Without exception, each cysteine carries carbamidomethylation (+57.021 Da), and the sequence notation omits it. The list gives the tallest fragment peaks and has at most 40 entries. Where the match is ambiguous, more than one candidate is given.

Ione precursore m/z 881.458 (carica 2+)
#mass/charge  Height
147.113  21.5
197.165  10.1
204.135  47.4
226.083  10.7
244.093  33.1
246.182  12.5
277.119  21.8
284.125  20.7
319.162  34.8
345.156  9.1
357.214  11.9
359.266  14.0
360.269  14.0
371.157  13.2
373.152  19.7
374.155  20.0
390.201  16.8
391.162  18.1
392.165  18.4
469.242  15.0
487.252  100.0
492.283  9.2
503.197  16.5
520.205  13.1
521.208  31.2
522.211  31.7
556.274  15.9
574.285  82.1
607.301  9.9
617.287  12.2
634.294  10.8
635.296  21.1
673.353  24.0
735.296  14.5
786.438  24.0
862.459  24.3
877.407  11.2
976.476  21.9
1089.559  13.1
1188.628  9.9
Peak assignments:
147.113 y1
204.135 y2
319.162 y3
390.201 y4
487.252 y5
574.285 y6
673.353 y7
786.438 y8
357.214 b3
877.407 b7
976.476 b8
1089.559 b9
1188.628 b10
469.242 y5-H2O
556.274 y6-H2O
226.083 internal-NE-H2O
244.093 internal-NE
284.125 internal-PAD
371.157 internal-SPAD
Call: KIDYNENVIVSPADGK (99%)
Formula: C77H124N20O27; Intensity explained: 60%; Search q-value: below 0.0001; Organism: Fusobacterium nucleatum; Neutral mass: 1760.901 Da

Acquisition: This sample is of Fusobacterium nucleatum subsp. nucleatum ATCC 23726 origin. The sample: strain: ATCC 23726; material: cells; genome: NZ_CP028109.1. Digestion of the proteins employed trypsin. Fragment spectra were generated by HCD and measured on Orbitrap Fusion.